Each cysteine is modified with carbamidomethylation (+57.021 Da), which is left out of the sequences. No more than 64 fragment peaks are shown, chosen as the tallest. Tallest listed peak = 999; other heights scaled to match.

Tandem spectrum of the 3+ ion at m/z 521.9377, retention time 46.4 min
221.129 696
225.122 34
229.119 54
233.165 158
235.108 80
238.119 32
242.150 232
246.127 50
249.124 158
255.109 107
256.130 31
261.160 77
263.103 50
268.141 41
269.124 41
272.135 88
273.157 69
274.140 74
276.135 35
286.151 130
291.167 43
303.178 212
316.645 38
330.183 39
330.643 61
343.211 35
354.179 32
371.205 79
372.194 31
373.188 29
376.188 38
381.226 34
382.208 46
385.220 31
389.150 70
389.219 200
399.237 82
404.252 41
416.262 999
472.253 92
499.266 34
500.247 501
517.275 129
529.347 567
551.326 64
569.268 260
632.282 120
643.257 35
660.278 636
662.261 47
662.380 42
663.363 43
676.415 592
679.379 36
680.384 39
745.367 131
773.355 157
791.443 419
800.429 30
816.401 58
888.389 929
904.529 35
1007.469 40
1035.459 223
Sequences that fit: {"DRVECLDFILQR": "99%"}
Precursor error: +2.4 ppm | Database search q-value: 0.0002 | From protein: Transferrin (LOC113509694, Q6UQ29) | Position in protein: 55-66 | Protein's organism: Galleria mellonella | Order not shown by the fragments: D1-R2, Q11-R12
Matched peaks: 416.262: y3, 888.389: b7, 660.278: b5, 676.415: y5, 529.347: y4, 500.247: b4, 791.443: y6, 242.150: internal LQ, 1035.459: b8, 303.178: y2, 233.165: internal FI-28, 286.151: y2-17, 632.282: a5, 255.109: b2-17, 472.253: a4, 272.135: b2, 399.237: y3-17, 235.108: internal DF-28, 371.205: b3, 261.160: internal FI, 389.150: internal VEC, 330.643: b5(2+), 229.119: internal VE, 263.103: internal DF, 1007.469: a8, 376.188: internal LDF, 643.257: b5-17, 904.529: y7, 343.211: a3, 354.179: b3-17, 385.220: internal RVE

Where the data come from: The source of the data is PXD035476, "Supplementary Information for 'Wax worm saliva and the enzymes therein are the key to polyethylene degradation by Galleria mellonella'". Taxonomy: Galleria mellonella. The sample: material: saliva; time: larva; medium: beeswax. The proteins were cleaved with trypsin. The data come from Q Exactive HF.